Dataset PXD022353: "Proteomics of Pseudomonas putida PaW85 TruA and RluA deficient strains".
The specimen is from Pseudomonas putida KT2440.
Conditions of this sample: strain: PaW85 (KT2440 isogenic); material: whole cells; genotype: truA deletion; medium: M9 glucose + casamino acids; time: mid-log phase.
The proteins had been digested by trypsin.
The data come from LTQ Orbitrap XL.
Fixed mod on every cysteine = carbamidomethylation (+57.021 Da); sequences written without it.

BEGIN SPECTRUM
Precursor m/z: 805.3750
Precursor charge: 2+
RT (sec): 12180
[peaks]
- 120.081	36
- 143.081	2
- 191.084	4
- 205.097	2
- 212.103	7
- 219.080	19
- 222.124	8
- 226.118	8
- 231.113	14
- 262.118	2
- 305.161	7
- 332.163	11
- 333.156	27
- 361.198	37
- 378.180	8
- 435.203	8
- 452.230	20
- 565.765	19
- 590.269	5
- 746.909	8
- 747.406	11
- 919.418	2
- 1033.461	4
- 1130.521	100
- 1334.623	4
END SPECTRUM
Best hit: GAFGFPNLTDNDWR
Certainty: 0.99
Elemental formula: C73H100N20O22
Calculated monoisotopic mass: 1608.7321 Da
Matched intensity: 67%
Bonds covered: 7 of 13
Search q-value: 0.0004
Residues whose order the peaks leave open: G1-F3, L8-D10, N11-D12, W13-R14
Assignments: 120.081 (immonium F) | 205.097 (internal FG) | 212.103 (internal PN) | 305.161 (a4) | 333.156 (b4) | 361.198 (y2) | 565.765 (y9²⁺) | 590.269 (y4) | 919.418 (y7) | 1033.461 (y8) | 1130.521 (y9) | 1334.623 (y11)